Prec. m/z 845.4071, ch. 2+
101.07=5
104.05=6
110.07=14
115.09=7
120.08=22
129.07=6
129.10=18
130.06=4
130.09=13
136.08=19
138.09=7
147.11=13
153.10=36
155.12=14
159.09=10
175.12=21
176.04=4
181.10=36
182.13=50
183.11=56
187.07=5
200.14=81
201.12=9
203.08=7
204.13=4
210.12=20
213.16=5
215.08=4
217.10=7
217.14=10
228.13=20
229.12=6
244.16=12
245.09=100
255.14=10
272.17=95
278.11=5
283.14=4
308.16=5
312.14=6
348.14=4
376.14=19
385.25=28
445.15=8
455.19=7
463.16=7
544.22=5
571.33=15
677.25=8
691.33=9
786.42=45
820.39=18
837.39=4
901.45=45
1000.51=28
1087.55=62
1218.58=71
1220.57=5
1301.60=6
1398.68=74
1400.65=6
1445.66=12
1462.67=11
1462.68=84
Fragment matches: 245.09 int(PM(ox)) | 272.17 y2 | 1462.68 y12 | 200.14 a2 | 1398.68 y12-CH4SO | 1218.58 y10 | 1087.55 y9 | 901.45 y7 | 786.42 y6 | 385.25 y3 | 1000.51 y8 | 175.12 y1 | 228.13 b2 | 210.12 b2-H2O | 376.14 int(PM(ox)M) | 571.33 y4 | 255.14 y2-NH3 | 159.09 W immonium | 677.25 int(PM(ox)MSVD) | 455.19 b4-NH3 | 463.16 int(PM(ox)MS) | 217.10 int(PM(ox)-CO) | 104.05 M immonium | 308.16 b3-NH3 | 101.07 a1
Proposed peptide: QVPM(ox)MSVDNTWLPR, probability 98%
Modified residues: oxidation on M4
Calculated mass: 1688.8014 Da
Precursor mass error: -1.1 ppm
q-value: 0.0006
Measured neutral mass: 1688.800 Da

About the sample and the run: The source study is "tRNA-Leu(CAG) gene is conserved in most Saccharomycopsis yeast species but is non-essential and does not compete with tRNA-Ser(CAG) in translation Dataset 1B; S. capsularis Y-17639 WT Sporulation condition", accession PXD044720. Sample: Saccharomycopsis capsularis. The study asks whether the conserved tRNA-Leu(CAG) gene in Saccharomycopsis yeasts contributes to translation of CUG codons as leucine, particularly in sporulation genes. This dataset holds proteomic peak lists from wild-type S. capsularis grown under sporulation conditions, used to detect the amino acid at CUG codon sites. Experimental condition: strain: Y-17639; genotype: wild type; material: cells; medium: YM agar; time: 24 days; condition: sporulation. The digestion used trypsin. Recorded on Q Exactive. The peak lists were processed by MaxQuant, which moves fragments of known charge to their 1+ m/z.